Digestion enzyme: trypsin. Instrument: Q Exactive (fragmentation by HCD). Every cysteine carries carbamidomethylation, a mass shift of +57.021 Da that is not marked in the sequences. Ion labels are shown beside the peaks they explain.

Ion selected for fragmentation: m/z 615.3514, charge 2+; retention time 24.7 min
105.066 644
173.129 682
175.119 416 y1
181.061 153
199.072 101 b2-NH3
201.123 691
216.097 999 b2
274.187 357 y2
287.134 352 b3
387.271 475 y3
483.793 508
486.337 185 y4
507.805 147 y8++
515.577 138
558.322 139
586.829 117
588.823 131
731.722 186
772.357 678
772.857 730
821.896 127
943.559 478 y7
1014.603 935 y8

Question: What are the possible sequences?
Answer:
1) SQASK[+114.0429]QVIVR (99%)

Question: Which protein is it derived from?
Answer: Meiosis regulator and mRNA stability factor 1 (Marf1, Q8BJ34), residues 1179 to 1188.

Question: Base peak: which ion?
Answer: The peak at m/z 216.097 comes from b2, that is, the first 2 residues (SQ), charge 1+.